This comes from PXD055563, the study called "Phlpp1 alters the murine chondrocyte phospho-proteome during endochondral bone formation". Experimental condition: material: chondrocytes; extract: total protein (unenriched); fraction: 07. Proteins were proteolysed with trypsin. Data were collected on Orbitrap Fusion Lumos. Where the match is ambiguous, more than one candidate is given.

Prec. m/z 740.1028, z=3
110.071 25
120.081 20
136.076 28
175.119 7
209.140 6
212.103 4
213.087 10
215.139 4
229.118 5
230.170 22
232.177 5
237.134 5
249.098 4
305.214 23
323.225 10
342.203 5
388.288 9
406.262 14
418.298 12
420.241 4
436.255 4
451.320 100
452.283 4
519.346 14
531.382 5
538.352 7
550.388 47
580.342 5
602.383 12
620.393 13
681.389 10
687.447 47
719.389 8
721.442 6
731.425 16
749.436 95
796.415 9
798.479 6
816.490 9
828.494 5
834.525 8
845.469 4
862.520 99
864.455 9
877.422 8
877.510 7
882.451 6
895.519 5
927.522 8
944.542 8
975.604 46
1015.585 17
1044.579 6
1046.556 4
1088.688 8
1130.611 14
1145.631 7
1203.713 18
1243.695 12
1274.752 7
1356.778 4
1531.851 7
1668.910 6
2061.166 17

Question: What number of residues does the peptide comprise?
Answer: Residues: 14.

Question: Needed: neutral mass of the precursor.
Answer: In daltons, 2217.287, from (m/z − 1.00728) × 3.

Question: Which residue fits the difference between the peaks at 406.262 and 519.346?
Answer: They sit 113.084 apart, and that matches leucine or isoleucine (L/I) (residue mass 113.084).

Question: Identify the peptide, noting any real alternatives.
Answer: (+304.21)-TLTELILDAQEHVK(+304.21) (0.99)

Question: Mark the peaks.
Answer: y1 = 451.32 | b5 = 862.52 | b4 = 749.44 | y3 = 687.45 | y2 = 550.39 | b6 = 975.60 | imm. H = 110.07 | tag ion = 305.21 | b8 = 1203.71 | y6 = 1015.59 | b4-H2O = 731.43 | b1 = 406.26 | y7 = 1130.61 | b2 = 519.35 | b3 = 620.39 | y8 = 1243.70 | b3-H2O = 602.38 | y4 = 816.49 | y5 = 944.54 | b7 = 1088.69 | a5 = 834.53 | y5-NH3 = 927.52 | b11 = 1531.85 | b9 = 1274.75 | a4 = 721.44 | b12 = 1668.91 | y4-H2O = 798.48 | internal-HV-CO = 209.14 | internal-HV = 237.13 | internal-ILD = 342.20 | internal-LD = 229.12 | y9 = 1356.78 | internal-LT = 215.14

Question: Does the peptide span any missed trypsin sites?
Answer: No missed cleavages.

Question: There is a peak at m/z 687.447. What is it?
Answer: Ion: y3. m/z: 687.447. Corresponds to the last 3 residues (HVK), charge 1+.